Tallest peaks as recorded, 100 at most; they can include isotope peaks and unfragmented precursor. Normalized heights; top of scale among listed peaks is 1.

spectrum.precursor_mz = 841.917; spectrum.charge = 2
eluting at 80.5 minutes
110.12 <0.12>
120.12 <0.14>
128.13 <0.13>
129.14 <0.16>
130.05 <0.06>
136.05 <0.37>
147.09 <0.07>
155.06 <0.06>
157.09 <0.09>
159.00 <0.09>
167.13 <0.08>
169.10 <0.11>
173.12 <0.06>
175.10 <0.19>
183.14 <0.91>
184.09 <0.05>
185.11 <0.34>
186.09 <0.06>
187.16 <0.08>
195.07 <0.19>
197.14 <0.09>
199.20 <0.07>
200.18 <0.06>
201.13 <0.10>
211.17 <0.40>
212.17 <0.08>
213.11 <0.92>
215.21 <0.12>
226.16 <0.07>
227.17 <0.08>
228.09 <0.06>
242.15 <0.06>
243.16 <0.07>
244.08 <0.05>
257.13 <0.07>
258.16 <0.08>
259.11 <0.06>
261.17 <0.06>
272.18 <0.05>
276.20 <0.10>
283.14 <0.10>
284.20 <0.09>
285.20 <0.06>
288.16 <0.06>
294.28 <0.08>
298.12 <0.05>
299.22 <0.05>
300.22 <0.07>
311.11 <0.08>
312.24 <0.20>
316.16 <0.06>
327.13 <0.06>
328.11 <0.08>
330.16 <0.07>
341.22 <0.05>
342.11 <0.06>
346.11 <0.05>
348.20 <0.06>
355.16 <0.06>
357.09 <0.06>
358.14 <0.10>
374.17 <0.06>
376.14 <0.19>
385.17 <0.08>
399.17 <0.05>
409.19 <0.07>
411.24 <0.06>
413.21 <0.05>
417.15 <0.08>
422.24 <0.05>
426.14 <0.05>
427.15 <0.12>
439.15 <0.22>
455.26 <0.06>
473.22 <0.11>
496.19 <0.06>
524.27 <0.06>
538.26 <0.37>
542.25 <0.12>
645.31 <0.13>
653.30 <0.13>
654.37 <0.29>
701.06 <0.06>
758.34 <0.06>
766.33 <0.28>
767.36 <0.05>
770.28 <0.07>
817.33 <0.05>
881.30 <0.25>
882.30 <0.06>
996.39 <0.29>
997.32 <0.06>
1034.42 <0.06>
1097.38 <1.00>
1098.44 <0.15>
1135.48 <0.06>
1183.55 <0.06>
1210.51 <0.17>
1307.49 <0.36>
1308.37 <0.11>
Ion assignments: y9 = 1097.38 | b2 = 213.11 | y4 = 538.26 | imm Y = 136.05 | y11 = 1307.49 | a2 = 185.11 | y11(2+) = 654.37 | y8 = 996.39 | y6 = 766.33 | y7 = 881.30 | y3 = 439.15 | y1 = 175.10 | b3 = 376.14 | b2-18 = 195.07 | y10 = 1210.51 | y9 13C = 1098.44 | y11-18(2+) = 645.31 | y5 = 653.30 | a1 = 128.13 | b4 = 473.22 | y11 13C = 1308.37 | b3-18 = 358.14 | y2 = 276.20 | y1-18 = 157.09 | y2-18 = 258.16 | y7 13C = 882.30 | y8 13C = 997.32 | a3 = 348.20 | b4-18 = 455.26 | y6 13C = 767.36
Top hit: (ac)-LGYPITDDLDVYTR
Confidence: more likely than not, 75%
Next best: none close

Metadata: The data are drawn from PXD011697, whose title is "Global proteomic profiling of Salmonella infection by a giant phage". Organism: Salmonella phage SPN3US. Conditions of this sample: material: cells; medium: M9CA medium with glucose. Protein digestion was performed with trypsin. The instrument was Orbitrap Fusion Lumos. Expect fragment mass errors of up to 0.5 m/z.